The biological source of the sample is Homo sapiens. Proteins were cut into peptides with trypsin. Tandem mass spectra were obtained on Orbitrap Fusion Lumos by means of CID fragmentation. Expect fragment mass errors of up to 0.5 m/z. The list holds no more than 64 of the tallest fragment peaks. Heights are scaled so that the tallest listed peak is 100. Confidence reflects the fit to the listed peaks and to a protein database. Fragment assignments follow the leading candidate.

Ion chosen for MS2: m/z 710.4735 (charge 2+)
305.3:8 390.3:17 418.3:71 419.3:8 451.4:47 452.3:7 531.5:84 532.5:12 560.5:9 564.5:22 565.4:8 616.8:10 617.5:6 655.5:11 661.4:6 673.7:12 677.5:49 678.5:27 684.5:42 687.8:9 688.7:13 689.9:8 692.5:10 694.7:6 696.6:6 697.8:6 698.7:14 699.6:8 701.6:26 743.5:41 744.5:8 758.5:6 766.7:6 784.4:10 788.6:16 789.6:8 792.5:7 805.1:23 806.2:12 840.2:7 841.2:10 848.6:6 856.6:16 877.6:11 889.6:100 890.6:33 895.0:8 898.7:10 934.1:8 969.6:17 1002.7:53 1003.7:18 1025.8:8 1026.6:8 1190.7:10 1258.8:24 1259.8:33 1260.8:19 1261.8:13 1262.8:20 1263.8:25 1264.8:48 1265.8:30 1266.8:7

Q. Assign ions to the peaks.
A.
451.4,y1
564.5,y2
677.5,y3
792.5,y4
889.6,y5
1002.7,y6
418.3,b1
531.5,b2
743.5,b4
856.6,b5
969.6,b6
390.3,a1
701.6,p-H2O²⁺
419.3,b1 isotope
452.3,y1 isotope
532.5,b2 isotope
565.4,y2 isotope
678.5,y3 isotope
744.5,b4 isotope
890.6,y5 isotope
1003.7,y6 isotope

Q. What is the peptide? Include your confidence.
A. [TMTpro]-ILPDILK[TMTpro]
Confidence in the match: 98%
Also possible: none close

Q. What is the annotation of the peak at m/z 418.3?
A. It is b1 at m/z 418.3: the first residue (I), charge 1+.

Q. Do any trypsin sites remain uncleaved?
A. Count: 0.